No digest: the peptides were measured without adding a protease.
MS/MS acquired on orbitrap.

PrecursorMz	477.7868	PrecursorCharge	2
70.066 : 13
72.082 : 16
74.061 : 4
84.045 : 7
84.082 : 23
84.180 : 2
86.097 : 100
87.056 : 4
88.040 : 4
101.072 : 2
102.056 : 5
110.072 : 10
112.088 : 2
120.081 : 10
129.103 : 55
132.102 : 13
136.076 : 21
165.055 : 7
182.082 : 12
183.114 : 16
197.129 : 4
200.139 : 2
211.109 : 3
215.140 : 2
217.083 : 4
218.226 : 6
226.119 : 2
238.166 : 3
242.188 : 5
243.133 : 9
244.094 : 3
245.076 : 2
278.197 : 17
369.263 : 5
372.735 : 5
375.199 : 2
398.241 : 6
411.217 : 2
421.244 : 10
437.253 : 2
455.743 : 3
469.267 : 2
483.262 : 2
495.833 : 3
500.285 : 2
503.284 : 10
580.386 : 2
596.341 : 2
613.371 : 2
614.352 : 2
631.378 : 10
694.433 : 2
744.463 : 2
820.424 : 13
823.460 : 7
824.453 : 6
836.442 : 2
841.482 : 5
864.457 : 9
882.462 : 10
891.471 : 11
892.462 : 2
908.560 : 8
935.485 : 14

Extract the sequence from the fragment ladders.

The 2+ precursor at m/z 477.7868 corresponds to a neutral mass of 953.559 Da.

y fragments, read from the C-terminus, starting with one water and one proton (19.018):
y1 132.102: +113.084 = L/I
y(n) 503.284: +371.182 = residues not identified by this step
y(n) 631.378: +128.094 = K
y(n) 744.463: +113.085 = L/I
From the last y ion to the intact peptide (MH+): 210.10 = residues not identified by this step

The b series goes from the N-terminus, and its starting value is a proton (1.007):
b(n) 211.109: +210.102 = residues not identified by this step
b(n) 580.386: +369.277 = residues not identified by this step
b(n) 694.433: +114.047 = N
b(n) 823.460: +129.027 = E
The last b ion falls 113.10 short of MH+ minus water, which corresponds to L/I

b 580.386 plus y 503.284 differs from the neutral mass plus two protons by 128.10 = K

Combined: <210.102>LKKNEL. These steps give only the mass of each gap. Mass does not tell L from I, so L stands for either.

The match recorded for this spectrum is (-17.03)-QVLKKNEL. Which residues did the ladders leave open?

210.102 Da is (-17.03)-QV, whose residues add up to 210.100.
The whole peptide comes to 953.555 Da, against 953.559 measured.

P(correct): 99%
Peaks accounted for: y1 +L = 132.102 | y4 +KNE = 503.284 | y5 +K = 631.378 | y6 +L = 744.463 | y6++ = 372.735 | b2 +(-17.03)-QV = 211.109 | b5 +LKK = 580.386 | b6 +N = 694.433 | b7 +E = 823.460 | y2-H2O = 243.133 | y5-H2O = 613.371 | y5-NH3 = 614.352 | a1 = 84.045 | a2 = 183.114 | parent-NH3++ = 469.267 | internal KKNE = 500.285 | imm. V = 72.082 | imm. K-NH3 = 84.082 | imm. L/I = 86.097 | imm. N = 87.056 | imm. Q = 101.072 | imm. E = 102.056